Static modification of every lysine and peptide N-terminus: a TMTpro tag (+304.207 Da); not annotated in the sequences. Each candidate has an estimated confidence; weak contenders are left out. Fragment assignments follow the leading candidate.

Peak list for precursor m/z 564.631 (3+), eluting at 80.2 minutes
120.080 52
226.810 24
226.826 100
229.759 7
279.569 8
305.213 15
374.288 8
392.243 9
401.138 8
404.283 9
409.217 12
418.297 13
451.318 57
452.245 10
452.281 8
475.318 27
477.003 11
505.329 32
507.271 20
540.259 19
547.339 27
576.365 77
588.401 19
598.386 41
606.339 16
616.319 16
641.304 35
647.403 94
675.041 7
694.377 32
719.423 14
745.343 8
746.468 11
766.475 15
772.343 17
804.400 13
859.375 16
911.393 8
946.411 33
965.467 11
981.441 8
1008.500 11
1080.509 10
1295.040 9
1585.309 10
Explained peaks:
409.217 y3 +FSR
540.259 y4 +M
641.304 y5 +T
772.343 y6 +M
859.375 y7 +S
946.411 y8 +S
392.243 b1 +S
505.329 b2 +L
576.365 b3 +A
647.403 b4 +A
746.468 b5 +V
120.080 imm F
305.213 cleaved tag
Likeliest peptide: SLAAVSSMTMFSR [0.99]
PTMs: only the fixed ones | Chemical formula: C66[13C]7H123N17[15N]2O22S2 | Calculated monoisotopic mass: 1690.8707 Da | Share of listed intensity explained: 42% | Observed mass: 1690.871 Da

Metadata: Peptides were generated by digestion with trypsin. Analysis was carried out on Orbitrap Fusion Lumos.